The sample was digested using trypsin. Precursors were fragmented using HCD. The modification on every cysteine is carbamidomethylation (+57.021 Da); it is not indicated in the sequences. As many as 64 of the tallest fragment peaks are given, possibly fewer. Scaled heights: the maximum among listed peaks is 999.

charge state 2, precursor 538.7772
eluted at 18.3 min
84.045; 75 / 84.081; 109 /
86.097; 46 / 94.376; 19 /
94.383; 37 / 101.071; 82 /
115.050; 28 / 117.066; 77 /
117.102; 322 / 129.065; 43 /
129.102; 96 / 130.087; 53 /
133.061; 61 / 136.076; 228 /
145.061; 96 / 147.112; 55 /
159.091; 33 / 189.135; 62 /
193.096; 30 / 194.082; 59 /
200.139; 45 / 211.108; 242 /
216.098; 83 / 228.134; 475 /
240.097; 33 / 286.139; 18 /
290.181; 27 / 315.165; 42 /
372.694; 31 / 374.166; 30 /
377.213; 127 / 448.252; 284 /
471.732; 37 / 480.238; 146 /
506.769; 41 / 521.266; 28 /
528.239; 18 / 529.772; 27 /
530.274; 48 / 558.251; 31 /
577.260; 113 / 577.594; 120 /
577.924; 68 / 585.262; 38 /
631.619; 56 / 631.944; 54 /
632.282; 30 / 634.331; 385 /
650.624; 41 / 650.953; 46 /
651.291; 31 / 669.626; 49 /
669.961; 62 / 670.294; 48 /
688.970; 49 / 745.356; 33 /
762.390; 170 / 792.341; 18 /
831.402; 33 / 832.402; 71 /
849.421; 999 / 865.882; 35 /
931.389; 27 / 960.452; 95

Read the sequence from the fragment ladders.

Given a precursor m/z of 538.7772 and a charge of 2+, the neutral mass equals 1075.540 Da.

With water plus a proton (19.018) as the starting point, the y ladder from the C-terminus reads:
y? 189.135: +170.117 = tentatively A + V, or G + L/I, order unknown
y? 290.181: +101.046 = T
y? 377.213: +87.032 = S
y? 448.252: +71.039 = A
y? 634.331: +186.079 = W
y? 762.390: +128.059 = Q
y? 849.421: +87.031 = S
MH+ minus the last y ion: 227.13 = tentatively A + R, or L/I + N, or Q + V, order unknown

b-ion series, N-terminus onward, starting at 1.007 (a proton):
b2 228.134: +227.127 = tentatively A + R, or L/I + N, or Q + V, order unknown
b3 315.165: +87.031 = S

Combined: [gap 227.127]SQWAST[gap 170.117]. These steps give only the mass of each gap.

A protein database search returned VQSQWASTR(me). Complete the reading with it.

Gap 227.127 -> VQ (227.127)
Gap 170.117 -> R(me) (170.117)
The peptide's calculated mass is 1075.541 Da.

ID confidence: 0.99
Peaks accounted for:
imm. Q-NH3	84.05
imm. Q	101.07
imm. W	159.09
y1	189.14
a2	200.14
b2-NH3	211.11
internal-QS	216.10
b2	228.13
y2	290.18
b3	315.17
y6-H2O^2	372.69
y3	377.21
y4	448.25
y8-H2O^2	480.24
p-H2O^2	529.77
y5	634.33
y6-NH3	745.36
y6	762.39
y7-NH3	832.40
y7	849.42
y8-NH3	960.45